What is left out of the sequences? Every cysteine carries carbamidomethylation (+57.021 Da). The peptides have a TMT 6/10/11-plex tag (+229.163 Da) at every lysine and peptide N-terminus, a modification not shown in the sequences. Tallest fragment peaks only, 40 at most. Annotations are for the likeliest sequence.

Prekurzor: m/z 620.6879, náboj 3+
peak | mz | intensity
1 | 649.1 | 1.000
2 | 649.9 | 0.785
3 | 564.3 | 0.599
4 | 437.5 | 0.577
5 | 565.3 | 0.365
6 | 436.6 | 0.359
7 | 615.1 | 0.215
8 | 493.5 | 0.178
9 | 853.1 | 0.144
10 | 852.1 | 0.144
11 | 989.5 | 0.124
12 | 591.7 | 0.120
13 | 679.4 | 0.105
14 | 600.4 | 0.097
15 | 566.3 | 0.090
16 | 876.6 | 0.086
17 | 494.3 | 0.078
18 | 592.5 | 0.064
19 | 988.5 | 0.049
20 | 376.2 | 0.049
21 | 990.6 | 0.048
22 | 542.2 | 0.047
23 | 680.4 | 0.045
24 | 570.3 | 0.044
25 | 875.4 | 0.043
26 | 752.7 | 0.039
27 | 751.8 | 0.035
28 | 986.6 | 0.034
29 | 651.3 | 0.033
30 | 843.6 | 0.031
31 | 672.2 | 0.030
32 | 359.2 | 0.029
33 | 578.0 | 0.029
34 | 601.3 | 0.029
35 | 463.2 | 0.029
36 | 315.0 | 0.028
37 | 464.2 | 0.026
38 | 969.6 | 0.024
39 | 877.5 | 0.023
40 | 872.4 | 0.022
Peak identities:
- 376.2: y1
- 463.2: y2
- 564.3: y3
- 679.4: y4
- 875.4: y6
- 988.5: y7
- 872.4: b5
- 436.6: b5^2
- 493.5: b6^2
- 591.7: b8^2
- 649.1: b9^2
- 600.4: a3
- 680.4: y4 iso1
Proposed sequence: EIREDLPVN[Deamidated]TSK - 0.95
Error: +0.7 ppm | Explained intensity: 46% | Cleavages seen: 6 of 11 | Residues the ladder does not order: E1-D5, P7-V8

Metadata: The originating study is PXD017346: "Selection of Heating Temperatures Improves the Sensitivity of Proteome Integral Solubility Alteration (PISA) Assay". Sample origin: Homo sapiens. Sample details: material: cell line lysate. Protein cleavage by trypsin. Setup: Orbitrap Fusion, CID. Fragments were measured at unit resolution, so match them within 0.5 m/z.